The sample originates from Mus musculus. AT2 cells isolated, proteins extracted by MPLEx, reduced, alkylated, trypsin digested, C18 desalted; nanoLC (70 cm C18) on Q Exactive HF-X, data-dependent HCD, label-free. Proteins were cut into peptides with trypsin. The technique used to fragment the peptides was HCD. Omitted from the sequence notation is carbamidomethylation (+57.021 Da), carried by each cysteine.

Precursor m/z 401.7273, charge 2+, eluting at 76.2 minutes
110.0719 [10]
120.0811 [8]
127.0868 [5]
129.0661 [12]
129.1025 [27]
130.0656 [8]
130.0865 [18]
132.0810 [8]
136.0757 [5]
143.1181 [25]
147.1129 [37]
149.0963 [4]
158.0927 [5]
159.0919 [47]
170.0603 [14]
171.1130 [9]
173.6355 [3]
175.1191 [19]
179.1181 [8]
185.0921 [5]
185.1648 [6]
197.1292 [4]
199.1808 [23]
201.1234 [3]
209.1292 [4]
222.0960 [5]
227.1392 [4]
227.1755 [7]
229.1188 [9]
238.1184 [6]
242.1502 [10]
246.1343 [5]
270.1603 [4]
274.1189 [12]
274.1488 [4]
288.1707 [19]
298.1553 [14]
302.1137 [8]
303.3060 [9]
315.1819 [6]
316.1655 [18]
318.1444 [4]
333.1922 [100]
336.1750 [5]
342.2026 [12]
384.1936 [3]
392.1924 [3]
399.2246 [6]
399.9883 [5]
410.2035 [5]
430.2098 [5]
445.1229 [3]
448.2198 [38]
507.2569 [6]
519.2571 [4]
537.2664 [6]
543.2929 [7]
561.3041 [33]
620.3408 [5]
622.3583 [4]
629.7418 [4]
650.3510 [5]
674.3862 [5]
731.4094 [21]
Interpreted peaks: 129.0661 [b2]; 129.1025 [y1-H2O]; 130.0865 [y1-NH3]; 143.1181 [GL-CO internal]; 147.1129 [y1]; 159.0919 [imm. W]; 171.1130 [GL internal]; 199.1808 [LI-CO internal]; 201.1234 [ID-CO internal]; 227.1755 [LI internal]; 229.1188 [ID internal]; 242.1502 [b3]; 274.1189 [DW-CO internal]; 302.1137 [DW internal]; 315.1819 [y2-H2O]; 316.1655 [y2-NH3]; 333.1922 [y2]; 342.2026 [LID internal]; 399.2246 [GLID internal]; 430.2098 [y3-H2O]; 448.2198 [y3]; 543.2929 [y4-H2O]; 561.3041 [y4]; 674.3862 [y5]; 731.4094 [y6]
Potential peptides: {"AGLIDWK": "very high"}
Mods: none
Chemical formula: C38H59N9O10
Calculated monoisotopic mass: 801.4385 Da
Backbone bonds with an ion: 6 of 6
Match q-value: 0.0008
Species: Mus musculus
Order not shown by the fragments: none